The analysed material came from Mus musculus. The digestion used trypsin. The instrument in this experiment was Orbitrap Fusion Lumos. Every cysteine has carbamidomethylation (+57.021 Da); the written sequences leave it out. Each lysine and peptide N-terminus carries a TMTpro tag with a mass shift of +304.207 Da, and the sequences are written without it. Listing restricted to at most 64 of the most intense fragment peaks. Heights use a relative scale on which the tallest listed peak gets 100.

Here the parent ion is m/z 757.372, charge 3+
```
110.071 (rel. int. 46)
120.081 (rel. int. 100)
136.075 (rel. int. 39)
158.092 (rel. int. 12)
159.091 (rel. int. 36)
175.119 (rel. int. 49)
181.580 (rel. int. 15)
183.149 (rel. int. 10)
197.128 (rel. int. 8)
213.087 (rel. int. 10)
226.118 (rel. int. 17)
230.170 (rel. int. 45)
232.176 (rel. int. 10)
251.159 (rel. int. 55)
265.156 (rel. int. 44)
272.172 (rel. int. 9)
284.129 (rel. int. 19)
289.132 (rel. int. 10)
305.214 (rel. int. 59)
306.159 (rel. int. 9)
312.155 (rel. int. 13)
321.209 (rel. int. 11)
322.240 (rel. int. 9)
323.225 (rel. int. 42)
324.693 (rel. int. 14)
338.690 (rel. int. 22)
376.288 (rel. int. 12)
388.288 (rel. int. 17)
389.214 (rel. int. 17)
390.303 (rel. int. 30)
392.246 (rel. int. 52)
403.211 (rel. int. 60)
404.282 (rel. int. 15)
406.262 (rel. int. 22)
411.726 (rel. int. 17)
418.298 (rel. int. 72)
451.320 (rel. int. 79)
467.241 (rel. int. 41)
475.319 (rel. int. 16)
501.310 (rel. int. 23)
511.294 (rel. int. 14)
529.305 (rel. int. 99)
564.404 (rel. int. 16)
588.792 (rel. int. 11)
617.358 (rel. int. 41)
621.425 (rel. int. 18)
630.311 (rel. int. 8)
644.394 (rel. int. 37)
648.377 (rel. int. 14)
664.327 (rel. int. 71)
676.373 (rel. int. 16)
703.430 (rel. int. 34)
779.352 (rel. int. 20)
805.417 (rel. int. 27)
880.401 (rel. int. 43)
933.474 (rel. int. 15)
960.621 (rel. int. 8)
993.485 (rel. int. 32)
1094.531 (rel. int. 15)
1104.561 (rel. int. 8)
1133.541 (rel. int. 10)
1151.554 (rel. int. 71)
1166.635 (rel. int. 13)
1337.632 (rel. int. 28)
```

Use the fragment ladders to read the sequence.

The neutral mass calculated from the precursor m/z 757.372 and charge 3+ is 2269.094 Da.

With water plus a proton (19.018) as the starting point, the y ladder from the C-terminus reads:
y1 175.119: +156.101 = R
y2 306.159: +131.040 = M
y(n) 664.327: +358.168 = a stretch that the mass alone does not identify
y(n) 779.352: +115.025 = D
y(n) 880.401: +101.049 = T
y(n) 993.485: +113.084 = L/I
y(n) 1094.531: +101.046 = T
y(n) 1151.554: +57.023 = G
y(n) 1337.632: +186.078 = W
Intact peptide (MH+) less the final y ion: 932.47 = a stretch that the mass alone does not identify

b ladder as read from the N-terminus, with a proton (1.007) as the base:
b1 392.246: +391.239 = S with the terminal +304.21
b2 529.305: +137.059 = H
b3 676.373: +147.068 = F
b4 805.417: +129.044 = E
b5 933.474: +128.057 = Q

The steps fix SHFEQWGTLTD[358.168]MR, where a mass stands for residues that they leave open. L stands for leucine or isoleucine, which have the same mass.

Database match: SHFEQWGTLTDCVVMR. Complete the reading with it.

C[Carbamidomethyl]VV accounts for the 358.168 gap (calc. 358.167).
The peptide's calculated mass is 2269.094 Da.

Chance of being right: 99%
Assigned peaks: y1 +R at 175.12; y2 +M at 306.16; y5 +CVV at 664.33; y6 +D at 779.35; y7 +T at 880.40; y8 +L at 993.49; y9 +T at 1094.53; y10 +G at 1151.55; y11 +W at 1337.63; b1 +S at 392.25; b2 +H at 529.31; b2^2 at 265.16; b3 +F at 676.37; b3^2 at 338.69; b4 +E at 805.42; b4^2 at 403.21; b5 +Q at 933.47; b5^2 at 467.24; b7^2 +WG at 588.79; y1-NH3 at 158.09; y2-NH3 at 289.13; y10-H2O at 1133.54; b2-H2O at 511.29; b8-H2O^2 at 630.31; a2 at 501.31; a3 at 648.38; imm. H at 110.07; imm. F at 120.08; imm. W at 159.09; tag ion at 305.21